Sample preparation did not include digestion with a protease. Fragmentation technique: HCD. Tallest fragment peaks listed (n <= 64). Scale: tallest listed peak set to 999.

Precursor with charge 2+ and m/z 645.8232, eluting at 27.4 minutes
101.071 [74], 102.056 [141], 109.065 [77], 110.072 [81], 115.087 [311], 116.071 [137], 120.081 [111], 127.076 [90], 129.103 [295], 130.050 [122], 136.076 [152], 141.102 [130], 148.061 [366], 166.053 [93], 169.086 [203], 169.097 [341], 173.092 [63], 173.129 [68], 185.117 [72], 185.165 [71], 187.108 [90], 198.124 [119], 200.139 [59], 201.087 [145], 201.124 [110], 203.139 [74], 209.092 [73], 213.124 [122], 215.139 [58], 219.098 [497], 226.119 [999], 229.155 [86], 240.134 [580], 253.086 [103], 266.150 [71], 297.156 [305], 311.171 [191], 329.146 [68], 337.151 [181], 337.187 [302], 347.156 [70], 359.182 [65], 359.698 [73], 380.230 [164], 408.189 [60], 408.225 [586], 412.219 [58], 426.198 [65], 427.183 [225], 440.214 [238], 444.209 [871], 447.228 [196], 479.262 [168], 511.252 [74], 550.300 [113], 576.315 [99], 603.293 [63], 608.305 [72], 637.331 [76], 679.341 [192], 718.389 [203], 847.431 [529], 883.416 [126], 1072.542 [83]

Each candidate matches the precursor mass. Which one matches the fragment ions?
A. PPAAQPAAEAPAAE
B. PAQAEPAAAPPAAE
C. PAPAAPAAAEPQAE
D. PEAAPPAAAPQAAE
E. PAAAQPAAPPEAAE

Select C (PAPAAPAAAEPQAE).

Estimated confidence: very strong, 99%
Assigned peaks: immonium Q 101.071; immonium E 102.056; y1-H2O 130.050; a2 141.102; y1 148.061; b2 169.097; int(PQ-CO) 198.124; y2-H2O 201.087; y2 219.098; int(PQ) 226.119; int(APA) 240.134; b3 266.150; int(PQA) 297.156; int(APAA) 311.171; y3-H2O 329.146; b4 337.187; y3 347.156; a5 380.230; b5 408.225; y4-H2O 426.198; y4-NH3 427.183; int(PAAAE) 440.214; y4 444.209; int(PAAPAA) 479.262; b7 576.315; b9 718.389; b10 847.431; y9 883.416; b12 1072.542